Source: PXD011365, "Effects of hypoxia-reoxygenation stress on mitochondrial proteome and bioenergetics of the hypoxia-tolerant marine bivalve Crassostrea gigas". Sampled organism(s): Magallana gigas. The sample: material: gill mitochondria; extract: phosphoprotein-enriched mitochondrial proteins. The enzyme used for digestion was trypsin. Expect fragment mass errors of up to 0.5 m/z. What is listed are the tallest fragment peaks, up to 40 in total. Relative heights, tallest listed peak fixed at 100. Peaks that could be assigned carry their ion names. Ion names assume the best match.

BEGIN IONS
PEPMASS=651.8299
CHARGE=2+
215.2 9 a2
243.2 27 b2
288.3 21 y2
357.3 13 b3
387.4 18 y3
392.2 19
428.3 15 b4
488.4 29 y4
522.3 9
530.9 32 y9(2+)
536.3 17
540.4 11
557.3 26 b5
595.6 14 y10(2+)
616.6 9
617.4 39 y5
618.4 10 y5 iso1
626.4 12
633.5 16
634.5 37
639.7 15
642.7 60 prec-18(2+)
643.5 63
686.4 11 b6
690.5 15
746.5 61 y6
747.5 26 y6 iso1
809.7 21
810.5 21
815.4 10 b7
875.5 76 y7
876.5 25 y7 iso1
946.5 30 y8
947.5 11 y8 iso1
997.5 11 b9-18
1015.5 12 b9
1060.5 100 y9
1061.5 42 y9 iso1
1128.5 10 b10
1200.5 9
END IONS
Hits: {"IENAEEETVLR": "almost certain"}
PTMs: none | Elemental formula: C54H91N15O22 | Calculated monoisotopic mass: 1301.6463 Da | Precursor error: -0.8 ppm | Explained intensity: 73% | Bonds covered: 10 of 10 | Order not shown by the fragments: none